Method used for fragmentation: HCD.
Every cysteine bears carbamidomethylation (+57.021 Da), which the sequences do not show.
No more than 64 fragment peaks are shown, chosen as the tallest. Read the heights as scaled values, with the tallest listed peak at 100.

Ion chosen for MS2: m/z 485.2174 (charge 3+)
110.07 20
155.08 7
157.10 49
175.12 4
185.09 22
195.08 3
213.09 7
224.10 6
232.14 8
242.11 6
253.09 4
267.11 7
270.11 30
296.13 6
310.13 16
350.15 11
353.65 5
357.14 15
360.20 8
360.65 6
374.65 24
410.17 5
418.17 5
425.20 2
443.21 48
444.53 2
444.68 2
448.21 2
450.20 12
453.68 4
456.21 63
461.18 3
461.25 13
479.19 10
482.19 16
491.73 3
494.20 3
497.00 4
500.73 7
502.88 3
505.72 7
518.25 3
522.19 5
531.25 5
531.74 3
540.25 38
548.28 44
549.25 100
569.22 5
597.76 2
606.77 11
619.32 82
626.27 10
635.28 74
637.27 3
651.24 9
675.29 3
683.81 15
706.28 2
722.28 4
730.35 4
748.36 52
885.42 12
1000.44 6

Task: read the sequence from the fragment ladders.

The precursor's neutral mass is 1452.630 Da, given m/z 485.2174 and charge 3+.

The y ladder begins at 19.018 (water plus a proton) and is read from the C-terminus:
y1 175.12: +156.10 = R
y2 232.14: +57.02 = G
y3 360.20: +128.06 = Q
y4 461.25: +101.05 = T
y5 548.28: +87.03 = S
y6 619.32: +71.04 = A
y7 748.36: +129.04 = E
y8 885.42: +137.06 = H
Last y ion to MH+: 568.22 = residues left unassigned

b ions: N-terminus first, starting mass one proton (1.007):
b2 185.09: +184.08 = a gap that fits P + S (order open)
b3 242.11: +57.02 = G
b4 357.14: +115.03 = D
b6 569.22: +212.08 = a gap that fits D + P (order open)
b7 706.28: +137.06 = H

Result: <184.08>GD<212.08>HEASTQGR, incomplete where a mass is shown.

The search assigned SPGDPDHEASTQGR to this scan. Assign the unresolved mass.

184.08: SP, 184.085 by calculation
212.08: PD, 212.080 by calculation
Its calculated mass is 1452.623 Da, and the precursor gives 1452.630.

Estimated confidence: 99%
Peak assignments: y1 = 175.12; y2 = 232.14; y3 = 360.20; y4 = 461.25; y5 = 548.28; y6 = 619.32; y7 = 748.36; y8 = 885.42; y8 2+ = 443.21; y9 2+ = 500.73; y10 2+ = 549.25; y11 2+ = 606.77; y12 2+ = 635.28; y13 2+ = 683.81; y13 3+ = 456.21; b2 = 185.09; b3 = 242.11; b4 = 357.14; b6 = 569.22; b7 = 706.28; b7 2+ = 353.65; b8 2+ = 418.17; b9 2+ = 453.68; y5-NH3 = 531.25; y7-H2O = 730.35; y9-H2O 2+ = 491.73; y10-H2O 2+ = 540.25; y11-H2O 2+ = 597.76; y12-H2O 2+ = 626.27; y13-NH3 2+ = 675.29; b3-H2O = 224.10; b9-H2O 2+ = 444.68; a2 = 157.10; int PG = 155.08; int DP = 213.09; int DH = 253.09; int HE = 267.11; int PGD = 270.11; int PDH = 350.15; int PDHE = 479.19; int PGDPD = 482.19; immonium H = 110.07